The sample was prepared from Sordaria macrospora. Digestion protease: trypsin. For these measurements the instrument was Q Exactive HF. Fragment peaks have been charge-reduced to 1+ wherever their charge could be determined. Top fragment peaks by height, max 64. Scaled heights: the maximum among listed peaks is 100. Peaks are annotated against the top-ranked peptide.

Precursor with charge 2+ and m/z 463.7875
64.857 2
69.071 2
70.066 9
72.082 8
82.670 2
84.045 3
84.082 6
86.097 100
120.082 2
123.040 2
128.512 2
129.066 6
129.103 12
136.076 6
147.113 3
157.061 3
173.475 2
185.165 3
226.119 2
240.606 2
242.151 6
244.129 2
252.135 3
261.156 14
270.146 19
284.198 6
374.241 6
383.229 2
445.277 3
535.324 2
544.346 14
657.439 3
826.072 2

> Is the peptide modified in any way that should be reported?
Yes, specifically formylation on the N-terminus.

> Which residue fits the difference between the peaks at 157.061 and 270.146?
Subtraction gives 113.085, which matches the residue mass of leucine or isoleucine (L/I) (113.084).

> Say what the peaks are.
mz,ion
147.113,y(1)
261.156,y(2)
374.241,y(3)
445.277,y(4)
544.346,y(5)
157.061,b(1)
270.146,b(2)
383.229,b(3)
129.103,y(1)-H2O
244.129,y(2)-NH3
252.135,b(2)-H2O
535.324,b(5)-H2O
129.066,a(1)
242.151,a(2)
284.198,int IVA
72.082,imm V
84.045,imm Q-NH3
84.082,imm K-NH3
86.097,imm L/I

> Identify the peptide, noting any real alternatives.
[Formyl]-QLIVAINK [90%]

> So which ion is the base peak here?
You are looking at imm L/I at m/z 86.097, which corresponds to the immonium ion of leucine or isoleucine.